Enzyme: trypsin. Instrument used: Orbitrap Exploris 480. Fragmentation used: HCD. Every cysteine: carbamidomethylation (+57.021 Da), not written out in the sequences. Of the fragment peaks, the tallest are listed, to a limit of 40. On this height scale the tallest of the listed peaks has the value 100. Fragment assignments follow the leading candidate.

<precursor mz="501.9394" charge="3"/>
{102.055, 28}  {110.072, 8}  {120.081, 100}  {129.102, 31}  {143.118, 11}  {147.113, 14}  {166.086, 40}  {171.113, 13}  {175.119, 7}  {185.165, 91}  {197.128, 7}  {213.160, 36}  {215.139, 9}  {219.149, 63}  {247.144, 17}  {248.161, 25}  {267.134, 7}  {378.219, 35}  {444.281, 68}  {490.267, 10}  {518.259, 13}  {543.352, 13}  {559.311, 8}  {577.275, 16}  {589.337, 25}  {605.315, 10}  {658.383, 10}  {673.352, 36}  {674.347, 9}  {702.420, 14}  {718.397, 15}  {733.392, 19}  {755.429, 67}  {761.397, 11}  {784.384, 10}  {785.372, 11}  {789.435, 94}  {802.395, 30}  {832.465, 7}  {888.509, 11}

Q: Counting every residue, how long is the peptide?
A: Residues: 13.

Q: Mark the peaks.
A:
147.113  y1
248.161  y2
444.281  y4
559.311  y5
673.352  y6
802.395  y7
589.337  b5
702.420  b6
129.102  y1-H2O
784.384  y7-H2O
785.372  y7-NH3
490.267  internal-KVDF
102.055  immonium E
120.081  immonium F

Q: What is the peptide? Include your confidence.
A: VKVDFLENDPVTK
ID confidence: 99%

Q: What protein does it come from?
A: Cationic solute-binding component of ABC transporter (RL3052, Q1MET5, Rhizobium johnstonii), residues 284 to 296; the same sequence is also encoded elsewhere (other genes: 8).

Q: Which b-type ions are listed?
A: b5 and b6.

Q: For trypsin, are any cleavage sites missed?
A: It contains 1, located after K2.

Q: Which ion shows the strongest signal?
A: The peak at m/z 120.081 is the ion immonium F, which here means the immonium ion of phenylalanine.